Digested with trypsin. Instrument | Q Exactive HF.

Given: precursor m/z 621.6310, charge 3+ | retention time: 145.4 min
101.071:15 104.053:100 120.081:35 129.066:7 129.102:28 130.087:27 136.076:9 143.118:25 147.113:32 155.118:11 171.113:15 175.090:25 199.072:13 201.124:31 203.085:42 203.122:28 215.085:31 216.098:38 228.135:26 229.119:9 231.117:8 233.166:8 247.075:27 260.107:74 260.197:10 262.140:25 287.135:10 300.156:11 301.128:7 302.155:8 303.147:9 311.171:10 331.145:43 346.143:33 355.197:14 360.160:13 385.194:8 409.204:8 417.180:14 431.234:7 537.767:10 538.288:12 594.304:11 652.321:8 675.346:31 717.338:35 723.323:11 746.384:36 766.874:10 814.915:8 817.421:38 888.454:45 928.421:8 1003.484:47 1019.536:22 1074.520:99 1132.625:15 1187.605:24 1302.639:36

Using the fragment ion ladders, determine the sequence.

Precursor m/z 621.6310, charge 3+, neutral mass 1861.871 Da.

y ions: C-terminus first, starting mass water plus a proton (19.018):
y1 147.113: +128.095 = K
y2 262.140: +115.027 = D
y4 538.288: +276.148 = a gap (could be L/I + Y, in either order)
y5 675.346: +137.058 = H
y6 746.384: +71.038 = A
y7 817.421: +71.037 = A
y8 888.454: +71.033 = A
y9 1003.484: +115.030 = D
y10 1074.520: +71.036 = A
y11 1187.605: +113.085 = L/I
y12 1302.639: +115.034 = D
From the end of the y ladder to the whole peptide (MH+): 560.24 = a gap of unknown composition

b ladder as read from the N-terminus, with a proton (1.007) as the base:
b(n) 129.066: +128.059 = a gap (could be Q, or A + G, in either order)
b(n) 260.107: +131.041 = M
b(n) 331.145: +71.038 = A

Given the precursor mass, the b ion at 331.145 and the y ion at 1302.639 break bonds that are 230.10 apart: a gap (could be E + T, or M + V, in either order)

Partial sequence: [128.059 Da]MA[230.10 Da]DLADAAAH[276.148 Da]DK. L stands for leucine or isoleucine, which have the same mass.

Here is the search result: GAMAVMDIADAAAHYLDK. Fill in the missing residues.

- GA: calculated 128.059, observed 128.059
- VM: calculated 230.109, observed 230.10
- YL: calculated 276.147, observed 276.148
Its calculated mass is 1861.870 Da, and the precursor gives 1861.871.

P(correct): 99%
Ions assigned: 101.071 a_2 | 104.053 immonium M | 129.066 b_2 | 129.102 y_1-H2O | 130.087 y_1-NH3 | 136.076 immonium Y | 143.118 AV-CO internal | 147.113 y_1 | 171.113 AV internal | 175.090 AM-CO internal | 201.124 DI-CO internal | 203.085 AM internal | 203.122 VM-CO internal | 229.119 DI internal | 231.117 VM internal | 247.075 MD internal | 260.107 b_3 | 262.140 y_2 | 300.156 DIA internal | 301.128 HY internal | 302.155 MAV internal | 303.147 a_4 | 331.145 b_4 | 346.143 VMD internal | 360.160 MDI internal | 417.180 AVMD internal | 537.767 y_10 2+ | 538.288 y_4 | 594.304 y_11 2+ | 675.346 y_5 | 717.338 y_13 2+ | 746.384 y_6 | 766.874 y_14 2+ | 817.421 y_7 | 888.454 y_8 | 1003.484 y_9 | 1074.520 y_10 | 1187.605 y_11 | 1302.639 y_12